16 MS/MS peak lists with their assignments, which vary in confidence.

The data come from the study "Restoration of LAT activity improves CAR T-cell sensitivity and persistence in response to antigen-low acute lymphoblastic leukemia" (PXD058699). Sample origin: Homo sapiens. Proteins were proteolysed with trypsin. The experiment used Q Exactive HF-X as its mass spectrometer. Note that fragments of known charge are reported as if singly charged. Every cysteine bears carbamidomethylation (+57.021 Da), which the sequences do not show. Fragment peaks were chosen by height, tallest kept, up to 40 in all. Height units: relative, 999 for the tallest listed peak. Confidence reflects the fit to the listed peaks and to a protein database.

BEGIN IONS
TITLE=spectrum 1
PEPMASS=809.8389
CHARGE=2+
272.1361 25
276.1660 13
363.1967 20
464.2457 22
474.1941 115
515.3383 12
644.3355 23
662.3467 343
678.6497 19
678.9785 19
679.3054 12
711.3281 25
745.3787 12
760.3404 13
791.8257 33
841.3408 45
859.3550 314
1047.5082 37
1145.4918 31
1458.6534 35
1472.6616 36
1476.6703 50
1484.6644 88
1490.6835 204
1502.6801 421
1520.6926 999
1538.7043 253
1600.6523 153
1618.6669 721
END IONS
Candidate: RDSDAGSST(+79.97)PTTSTR, probability 90% or RDSDAGSS(+79.97)TPTTSTR, probability 5%
Marked peaks (top candidate): 272.1361 = b2, 276.1660 = y2, 363.1967 = y3, 464.2457 = y4, 474.1941 = b4, 644.3355 = y6-H2O, 662.3467 = y6, 745.3787 = y7-H3PO4, 859.3550 = b9-H3PO4, 1047.5082 = y11-H3PO4, 1145.4918 = y11, 1618.6669 = prec

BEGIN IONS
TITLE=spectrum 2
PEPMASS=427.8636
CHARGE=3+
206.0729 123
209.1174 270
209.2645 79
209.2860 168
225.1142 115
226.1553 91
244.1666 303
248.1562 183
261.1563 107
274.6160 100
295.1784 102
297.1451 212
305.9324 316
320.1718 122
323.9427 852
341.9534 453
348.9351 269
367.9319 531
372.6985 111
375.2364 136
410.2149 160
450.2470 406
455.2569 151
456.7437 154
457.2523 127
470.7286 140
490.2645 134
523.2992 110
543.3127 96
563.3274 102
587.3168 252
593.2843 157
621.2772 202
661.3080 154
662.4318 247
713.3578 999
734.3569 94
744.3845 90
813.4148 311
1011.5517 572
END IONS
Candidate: S(+79.97)RSPIIHS(+79.97)PK, probability 55% or SRS(+79.97)PIIHS(+79.97)PK, probability 45%
Marked peaks (top candidate): 206.0729 = b3 2+, 226.1553 = y2-H2O, 244.1666 = y2, 274.6160 = y4 2+, 410.2149 = b4-H3PO4, 450.2470 = y4-H3PO4, 470.7286 = b8-H3PO4 2+, 523.2992 = b5-H3PO4, 563.3274 = y5-H3PO4, 593.2843 = a5, 621.2772 = b5, 661.3080 = y5, 734.3569 = b6

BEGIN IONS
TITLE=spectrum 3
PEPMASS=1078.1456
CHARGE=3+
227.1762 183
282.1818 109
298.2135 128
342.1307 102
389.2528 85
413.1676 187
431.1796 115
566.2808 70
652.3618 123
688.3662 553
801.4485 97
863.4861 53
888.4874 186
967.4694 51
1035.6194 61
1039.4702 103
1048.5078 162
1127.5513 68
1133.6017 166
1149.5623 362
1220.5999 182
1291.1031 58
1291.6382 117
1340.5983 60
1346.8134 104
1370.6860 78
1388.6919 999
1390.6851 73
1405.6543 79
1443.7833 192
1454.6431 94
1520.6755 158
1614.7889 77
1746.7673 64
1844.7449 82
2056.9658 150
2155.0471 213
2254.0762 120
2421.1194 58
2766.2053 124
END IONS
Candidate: LLAASGSNS(+79.97)PTRSES(+79.97)PEPAATCSLPSDLTR, probability 40% or LLAAS(+79.97)GSNSPTRSES(+79.97)PEPAATCSLPSDLTR, probability 10% or LLAASGS(+79.97)NSPTRSES(+79.97)PEPAATCSLPSDLTR, probability 10% or LLAASGSNS(+79.97)PTRS(+79.97)ESPEPAATCSLPSDLTR, probability 10%
Marked peaks (top candidate): 227.1762 = b2, 298.2135 = b3, 389.2528 = y3, 566.2808 = y10-H2O 2+, 688.3662 = y6, 801.4485 = y7, 888.4874 = y8, 1048.5078 = y9, 1127.5513 = y21-H3PO4 2+, 1149.5623 = y10, 1220.5999 = y11, 1291.6382 = y12, 1370.6860 = y13-H2O, 1388.6919 = y13, 1454.6431 = y28-H3PO4 2+, 1520.6755 = b15-H3PO4, 1614.7889 = y15, 1746.7673 = b17-H3PO4, 1844.7449 = b17, 2254.0762 = y21-H3PO4, 2766.2053 = y26-H3PO4

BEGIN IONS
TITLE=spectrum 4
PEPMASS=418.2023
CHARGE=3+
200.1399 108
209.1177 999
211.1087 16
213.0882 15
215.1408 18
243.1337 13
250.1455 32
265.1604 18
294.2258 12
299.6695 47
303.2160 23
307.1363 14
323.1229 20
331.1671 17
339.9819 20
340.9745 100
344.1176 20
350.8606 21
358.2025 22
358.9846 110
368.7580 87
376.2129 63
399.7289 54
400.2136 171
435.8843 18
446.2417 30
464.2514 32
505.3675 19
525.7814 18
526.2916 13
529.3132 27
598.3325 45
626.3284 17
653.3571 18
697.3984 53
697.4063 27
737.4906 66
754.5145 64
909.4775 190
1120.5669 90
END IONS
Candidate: NLETVS(+79.97)PERK, probability 99%
Marked peaks: 200.1399 = a2, 211.1087 = b2-NH3, 265.1604 = y4 2+, 299.6695 = y5-H3PO4 2+, 303.2160 = y2, 399.7289 = y7-H3PO4 2+, 464.2514 = y8-H3PO4 2+, 529.3132 = y4, 598.3325 = y5-H3PO4, 697.3984 = y6-H3PO4

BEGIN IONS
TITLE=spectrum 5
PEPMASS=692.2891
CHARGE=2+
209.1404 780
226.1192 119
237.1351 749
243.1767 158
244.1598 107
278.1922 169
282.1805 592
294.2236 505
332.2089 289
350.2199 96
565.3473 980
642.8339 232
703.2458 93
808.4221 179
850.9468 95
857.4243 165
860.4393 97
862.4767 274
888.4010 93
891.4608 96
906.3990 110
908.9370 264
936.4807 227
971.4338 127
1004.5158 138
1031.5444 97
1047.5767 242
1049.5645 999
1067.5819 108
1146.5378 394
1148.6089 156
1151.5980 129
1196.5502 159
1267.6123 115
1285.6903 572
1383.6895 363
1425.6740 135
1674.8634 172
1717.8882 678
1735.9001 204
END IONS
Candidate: APQT(+79.97)SSS(+79.97)PPPVR, probability 45% or APQT(+79.97)S(+79.97)SSPPPVR, probability 5%
Marked peaks (top candidate): 565.3473 = y5, 808.4221 = y8-H3PO4, 888.4010 = y8-H2O, 906.3990 = y8

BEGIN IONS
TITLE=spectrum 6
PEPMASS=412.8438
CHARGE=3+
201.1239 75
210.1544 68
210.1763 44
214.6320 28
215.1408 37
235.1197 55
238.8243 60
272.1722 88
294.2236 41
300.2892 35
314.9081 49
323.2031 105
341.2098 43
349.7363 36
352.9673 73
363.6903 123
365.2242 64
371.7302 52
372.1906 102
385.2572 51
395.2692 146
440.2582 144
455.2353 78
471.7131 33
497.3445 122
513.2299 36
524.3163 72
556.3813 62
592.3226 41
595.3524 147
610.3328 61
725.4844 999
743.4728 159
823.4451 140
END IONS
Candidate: IT(+79.97)PHTS(+79.97)PAPR, probability 80% or IT(+79.97)PHT(+79.97)SPAPR, probability 10%
Marked peaks (top candidate): 272.1722 = y2, 440.2582 = y4, 471.7131 = y8 2+, 513.2299 = y9-H3PO4 2+, 610.3328 = y6-H3PO4

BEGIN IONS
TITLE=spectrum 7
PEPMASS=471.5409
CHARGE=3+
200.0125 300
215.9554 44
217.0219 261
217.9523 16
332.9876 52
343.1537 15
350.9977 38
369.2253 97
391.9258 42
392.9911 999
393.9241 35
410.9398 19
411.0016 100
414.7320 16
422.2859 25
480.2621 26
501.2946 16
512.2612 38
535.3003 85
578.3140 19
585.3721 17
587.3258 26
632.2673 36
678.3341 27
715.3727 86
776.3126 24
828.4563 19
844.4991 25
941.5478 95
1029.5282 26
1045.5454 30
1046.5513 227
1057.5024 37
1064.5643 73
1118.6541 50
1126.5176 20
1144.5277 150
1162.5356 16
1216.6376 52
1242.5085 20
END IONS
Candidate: GLSGQRT(+79.97)PS(+79.97)PPR, probability 50% or GLS(+79.97)GQRTPS(+79.97)PPR, probability 30% or GLS(+79.97)GQRT(+79.97)PSPPR, probability 10%
Marked peaks (top candidate): 369.2253 = y3, 535.3003 = y5-H3PO4, 1057.5024 = y9-H3PO4, 1144.5277 = y10-H3PO4, 1242.5085 = y10

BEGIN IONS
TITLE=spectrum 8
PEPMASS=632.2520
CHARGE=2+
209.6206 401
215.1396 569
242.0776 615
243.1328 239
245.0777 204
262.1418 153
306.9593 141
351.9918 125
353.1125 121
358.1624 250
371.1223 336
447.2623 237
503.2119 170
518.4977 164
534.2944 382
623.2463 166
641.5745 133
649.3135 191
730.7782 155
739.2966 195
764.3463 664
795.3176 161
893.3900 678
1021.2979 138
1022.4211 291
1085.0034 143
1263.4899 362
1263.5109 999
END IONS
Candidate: no reliable match

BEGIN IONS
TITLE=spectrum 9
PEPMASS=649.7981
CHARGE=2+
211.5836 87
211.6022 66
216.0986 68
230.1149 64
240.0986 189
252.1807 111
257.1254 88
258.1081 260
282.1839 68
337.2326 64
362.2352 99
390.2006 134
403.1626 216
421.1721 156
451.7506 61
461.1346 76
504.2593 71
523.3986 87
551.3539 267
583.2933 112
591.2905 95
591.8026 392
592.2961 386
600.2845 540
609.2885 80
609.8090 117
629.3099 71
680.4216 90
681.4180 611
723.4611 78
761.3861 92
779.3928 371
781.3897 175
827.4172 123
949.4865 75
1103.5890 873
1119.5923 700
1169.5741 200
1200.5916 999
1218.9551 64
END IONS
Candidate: unassigned

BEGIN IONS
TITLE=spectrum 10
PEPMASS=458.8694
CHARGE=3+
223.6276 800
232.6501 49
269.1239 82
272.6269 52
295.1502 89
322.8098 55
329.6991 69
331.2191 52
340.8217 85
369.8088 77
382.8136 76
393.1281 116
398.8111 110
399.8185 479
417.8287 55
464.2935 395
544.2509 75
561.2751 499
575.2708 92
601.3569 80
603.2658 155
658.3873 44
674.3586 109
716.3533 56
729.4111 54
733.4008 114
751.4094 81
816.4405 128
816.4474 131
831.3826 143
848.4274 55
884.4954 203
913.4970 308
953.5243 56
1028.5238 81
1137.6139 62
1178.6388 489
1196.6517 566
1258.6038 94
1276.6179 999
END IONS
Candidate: no confident match

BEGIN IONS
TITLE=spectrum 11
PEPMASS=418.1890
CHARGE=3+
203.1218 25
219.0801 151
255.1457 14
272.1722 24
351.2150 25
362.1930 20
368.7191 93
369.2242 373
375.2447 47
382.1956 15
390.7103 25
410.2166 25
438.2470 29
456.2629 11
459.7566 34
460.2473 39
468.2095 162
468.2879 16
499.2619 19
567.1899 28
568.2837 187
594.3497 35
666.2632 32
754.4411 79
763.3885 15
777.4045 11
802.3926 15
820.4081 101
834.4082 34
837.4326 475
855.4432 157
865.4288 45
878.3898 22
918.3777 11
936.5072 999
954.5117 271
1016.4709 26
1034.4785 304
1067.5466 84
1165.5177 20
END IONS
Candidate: not identified

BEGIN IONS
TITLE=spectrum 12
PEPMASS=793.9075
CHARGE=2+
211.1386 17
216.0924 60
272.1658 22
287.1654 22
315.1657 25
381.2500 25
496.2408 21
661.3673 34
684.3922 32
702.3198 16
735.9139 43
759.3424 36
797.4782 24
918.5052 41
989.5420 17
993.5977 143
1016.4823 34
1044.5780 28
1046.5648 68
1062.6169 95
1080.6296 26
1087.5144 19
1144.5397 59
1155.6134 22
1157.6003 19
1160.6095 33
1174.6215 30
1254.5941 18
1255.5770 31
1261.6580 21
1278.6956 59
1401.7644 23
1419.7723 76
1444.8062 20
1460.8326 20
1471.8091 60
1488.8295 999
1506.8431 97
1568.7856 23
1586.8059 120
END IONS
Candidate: not identified

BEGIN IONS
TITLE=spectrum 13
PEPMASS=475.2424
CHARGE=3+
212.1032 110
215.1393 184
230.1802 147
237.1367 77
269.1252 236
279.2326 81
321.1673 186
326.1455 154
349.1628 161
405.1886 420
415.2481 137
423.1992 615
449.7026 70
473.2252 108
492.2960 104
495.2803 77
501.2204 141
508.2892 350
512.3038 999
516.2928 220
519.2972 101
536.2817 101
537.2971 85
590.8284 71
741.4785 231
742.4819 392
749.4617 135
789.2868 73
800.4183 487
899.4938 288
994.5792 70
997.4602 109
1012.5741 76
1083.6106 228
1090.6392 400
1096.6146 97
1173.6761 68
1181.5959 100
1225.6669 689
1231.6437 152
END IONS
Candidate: unidentified

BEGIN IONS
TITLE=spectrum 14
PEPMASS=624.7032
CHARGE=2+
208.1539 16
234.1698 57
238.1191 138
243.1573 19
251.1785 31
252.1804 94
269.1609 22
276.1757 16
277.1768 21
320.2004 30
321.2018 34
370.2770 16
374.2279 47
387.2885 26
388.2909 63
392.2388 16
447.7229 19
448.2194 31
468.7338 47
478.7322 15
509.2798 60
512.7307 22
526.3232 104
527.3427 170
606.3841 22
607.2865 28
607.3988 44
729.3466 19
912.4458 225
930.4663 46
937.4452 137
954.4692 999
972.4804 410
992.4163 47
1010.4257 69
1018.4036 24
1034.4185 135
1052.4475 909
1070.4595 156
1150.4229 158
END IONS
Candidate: unassigned

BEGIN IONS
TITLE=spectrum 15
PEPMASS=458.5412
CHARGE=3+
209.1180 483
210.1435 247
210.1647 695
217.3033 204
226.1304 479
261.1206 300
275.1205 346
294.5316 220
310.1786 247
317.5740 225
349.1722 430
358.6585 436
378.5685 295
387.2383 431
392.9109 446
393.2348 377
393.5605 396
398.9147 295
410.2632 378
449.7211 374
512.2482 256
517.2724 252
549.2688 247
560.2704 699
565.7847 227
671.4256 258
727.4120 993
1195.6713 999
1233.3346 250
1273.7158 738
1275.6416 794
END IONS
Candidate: not identified

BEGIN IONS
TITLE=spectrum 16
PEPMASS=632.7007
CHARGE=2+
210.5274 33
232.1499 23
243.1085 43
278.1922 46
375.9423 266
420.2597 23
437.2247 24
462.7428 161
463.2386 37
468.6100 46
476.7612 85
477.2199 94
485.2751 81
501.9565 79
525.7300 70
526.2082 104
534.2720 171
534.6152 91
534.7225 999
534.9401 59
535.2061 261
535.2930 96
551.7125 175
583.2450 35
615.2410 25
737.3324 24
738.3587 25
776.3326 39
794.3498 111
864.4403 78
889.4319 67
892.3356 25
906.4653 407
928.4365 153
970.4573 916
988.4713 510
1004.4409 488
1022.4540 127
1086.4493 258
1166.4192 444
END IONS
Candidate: no confident match